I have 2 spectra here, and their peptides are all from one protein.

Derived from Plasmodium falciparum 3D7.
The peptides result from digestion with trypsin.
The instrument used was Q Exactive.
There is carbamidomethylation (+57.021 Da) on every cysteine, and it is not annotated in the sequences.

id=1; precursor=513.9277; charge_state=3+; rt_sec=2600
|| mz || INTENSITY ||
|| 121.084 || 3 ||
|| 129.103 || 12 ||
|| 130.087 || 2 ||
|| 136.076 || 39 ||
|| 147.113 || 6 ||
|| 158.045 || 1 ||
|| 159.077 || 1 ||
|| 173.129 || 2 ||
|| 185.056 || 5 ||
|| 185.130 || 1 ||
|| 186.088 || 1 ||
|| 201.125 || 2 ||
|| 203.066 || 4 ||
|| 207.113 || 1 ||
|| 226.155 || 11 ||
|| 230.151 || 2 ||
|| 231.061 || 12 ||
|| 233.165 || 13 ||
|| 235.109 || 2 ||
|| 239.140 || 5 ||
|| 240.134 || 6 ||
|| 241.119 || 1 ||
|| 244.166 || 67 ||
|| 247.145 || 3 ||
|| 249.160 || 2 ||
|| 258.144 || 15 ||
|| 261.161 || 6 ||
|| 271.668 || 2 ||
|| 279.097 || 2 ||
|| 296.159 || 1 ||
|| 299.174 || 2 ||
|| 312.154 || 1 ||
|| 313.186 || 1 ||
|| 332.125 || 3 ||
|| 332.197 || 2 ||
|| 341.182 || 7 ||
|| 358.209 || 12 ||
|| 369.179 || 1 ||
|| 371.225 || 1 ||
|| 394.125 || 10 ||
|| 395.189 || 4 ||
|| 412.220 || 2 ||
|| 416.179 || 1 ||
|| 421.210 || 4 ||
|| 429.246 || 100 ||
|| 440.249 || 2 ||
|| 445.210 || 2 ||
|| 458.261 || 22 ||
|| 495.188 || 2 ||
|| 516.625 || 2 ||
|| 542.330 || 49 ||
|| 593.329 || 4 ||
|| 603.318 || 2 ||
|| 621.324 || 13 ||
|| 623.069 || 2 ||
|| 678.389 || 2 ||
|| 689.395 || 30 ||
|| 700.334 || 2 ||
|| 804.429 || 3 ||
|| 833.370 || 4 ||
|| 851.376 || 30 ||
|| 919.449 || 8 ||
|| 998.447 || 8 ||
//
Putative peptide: KESLYN[Deamidated]DFIANPK
How sure: 0.98
Fragment annotation: 129.103: y_1-H2O; 130.087: y_1-NH3; 136.076: Y immonium; 147.113: y_1; 173.129: SL-CO internal; 185.130: IA internal; 186.088: AN internal; 201.125: SL internal; 203.066: N[Deamidated]D-CO internal; 226.155: y_2-H2O; 230.151: a_2; 231.061: N[Deamidated]D internal; 233.165: FI-CO internal; 240.134: b_2-H2O; 241.119: b_2-NH3; 244.166: y_2; 258.144: b_2; 261.161: FI internal; 271.668: y_5^2; 279.097: YN[Deamidated] internal; 299.174: IAN internal; 332.197: FIA internal; 341.182: y_3-NH3; 358.209: y_3; 394.125: YN[Deamidated]D internal; 412.220: y_4-NH3; 429.246: y_4; 440.249: b_4-H2O; 458.261: b_4; 542.330: y_5; 593.329: a_5; 603.318: b_5-H2O; 621.324: b_5; 689.395: y_6; 804.429: y_7; 833.370: b_7-H2O; 851.376: b_7; 919.449: y_8; 998.447: b_8

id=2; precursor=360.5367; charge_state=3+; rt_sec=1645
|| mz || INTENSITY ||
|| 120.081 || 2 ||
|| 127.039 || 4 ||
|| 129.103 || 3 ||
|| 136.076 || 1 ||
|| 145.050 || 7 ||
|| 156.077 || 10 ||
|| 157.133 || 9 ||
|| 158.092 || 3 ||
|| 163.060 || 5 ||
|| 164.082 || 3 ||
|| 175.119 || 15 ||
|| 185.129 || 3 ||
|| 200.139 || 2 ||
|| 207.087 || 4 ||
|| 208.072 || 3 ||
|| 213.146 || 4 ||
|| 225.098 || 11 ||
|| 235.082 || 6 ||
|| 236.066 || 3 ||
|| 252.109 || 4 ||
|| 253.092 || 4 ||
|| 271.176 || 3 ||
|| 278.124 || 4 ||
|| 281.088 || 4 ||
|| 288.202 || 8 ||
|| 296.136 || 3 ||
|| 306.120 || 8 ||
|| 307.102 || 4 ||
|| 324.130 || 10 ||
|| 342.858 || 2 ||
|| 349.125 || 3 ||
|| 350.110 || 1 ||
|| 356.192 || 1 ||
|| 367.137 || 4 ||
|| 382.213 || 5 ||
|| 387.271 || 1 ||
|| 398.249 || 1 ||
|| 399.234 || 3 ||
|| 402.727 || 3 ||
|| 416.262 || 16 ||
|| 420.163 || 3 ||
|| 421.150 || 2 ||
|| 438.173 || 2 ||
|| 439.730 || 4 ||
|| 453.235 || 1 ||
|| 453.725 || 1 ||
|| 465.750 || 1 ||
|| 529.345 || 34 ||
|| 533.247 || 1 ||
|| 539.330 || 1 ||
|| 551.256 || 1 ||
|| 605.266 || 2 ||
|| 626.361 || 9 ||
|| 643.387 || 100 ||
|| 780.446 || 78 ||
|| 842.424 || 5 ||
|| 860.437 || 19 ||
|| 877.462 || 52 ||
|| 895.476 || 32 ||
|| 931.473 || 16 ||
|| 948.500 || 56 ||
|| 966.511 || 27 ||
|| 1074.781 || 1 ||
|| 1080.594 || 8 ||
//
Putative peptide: LAN[Deamidated]HNLQLR
How sure: 0.99
Fragment annotation: 157.133: a_2; 158.092: y_1-NH3; 175.119: y_1; 185.129: b_2; 225.098: N[Deamidated]H-CO internal; 252.109: HN internal; 253.092: N[Deamidated]H internal; 271.176: y_2-NH3; 288.202: y_2; 324.130: AN[Deamidated]H internal; 356.192: NLQ internal; 367.137: N[Deamidated]HN internal; 382.213: y_6-NH3^2; 398.249: y_3-H2O; 399.234: y_3-NH3; 416.262: y_3; 438.173: AN[Deamidated]HN internal; 439.730: y_7-NH3^2; 529.345: y_4; 533.247: b_5-H2O; 551.256: b_5; 626.361: y_5-NH3; 643.387: y_5; 780.446: y_6; 895.476: y_7; 966.511: y_8

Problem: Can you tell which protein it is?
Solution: TMEM205-like domain-containing protein (PF3D7_1237700, Q8I546).

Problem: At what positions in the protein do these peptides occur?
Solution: LANHNLQLR (123-131), KESLYNDFIANPK (159-171).

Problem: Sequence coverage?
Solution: Of 210 residues, they cover 22 (10%).